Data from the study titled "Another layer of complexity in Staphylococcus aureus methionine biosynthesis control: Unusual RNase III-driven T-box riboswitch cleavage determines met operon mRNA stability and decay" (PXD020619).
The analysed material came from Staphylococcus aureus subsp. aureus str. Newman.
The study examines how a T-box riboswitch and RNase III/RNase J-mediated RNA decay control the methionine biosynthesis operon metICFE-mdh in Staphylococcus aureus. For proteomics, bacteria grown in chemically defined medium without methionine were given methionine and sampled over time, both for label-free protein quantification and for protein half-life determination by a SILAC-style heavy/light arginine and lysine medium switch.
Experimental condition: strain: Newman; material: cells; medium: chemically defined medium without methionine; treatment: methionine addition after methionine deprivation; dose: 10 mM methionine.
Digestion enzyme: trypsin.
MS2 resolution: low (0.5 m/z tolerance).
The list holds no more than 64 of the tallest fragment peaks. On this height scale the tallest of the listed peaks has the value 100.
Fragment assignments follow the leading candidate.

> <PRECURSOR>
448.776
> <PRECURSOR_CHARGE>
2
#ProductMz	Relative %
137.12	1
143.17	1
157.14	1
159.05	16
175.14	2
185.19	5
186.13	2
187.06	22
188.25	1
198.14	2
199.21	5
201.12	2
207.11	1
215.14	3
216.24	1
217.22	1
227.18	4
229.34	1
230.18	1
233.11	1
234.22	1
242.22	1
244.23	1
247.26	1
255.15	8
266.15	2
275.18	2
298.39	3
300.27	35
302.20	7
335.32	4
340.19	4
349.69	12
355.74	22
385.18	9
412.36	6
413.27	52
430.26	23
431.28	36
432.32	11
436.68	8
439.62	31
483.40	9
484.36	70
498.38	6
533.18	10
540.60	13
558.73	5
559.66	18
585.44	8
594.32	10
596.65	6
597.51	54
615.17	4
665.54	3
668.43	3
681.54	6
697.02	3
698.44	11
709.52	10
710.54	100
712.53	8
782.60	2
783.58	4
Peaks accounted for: y6 (710.54) | y4 (484.36) | y5 or b6 (597.51) | y3 (413.27) | y2 or b3 (300.27) | precursor-H2O++ (439.62) | b2 (187.06) | y6++ (355.74) | a2 (159.05) | b7 (712.53) | y1 (185.19)
Best match: SVLIALDR[Label:13C(6)15N(4)]
Confidence: high
Competing matches: nothing close
Theoretical neutral mass: 895.5366 Da | Explained intensity: 58% | Bond coverage: 4 of 7 | Protein: phosphomevalonate kinase (mvaK2, A0A0H3K785) | Location: 25-32 | Taxon: Staphylococcus aureus | Stretches of unproven order: S1-V2, L6-D7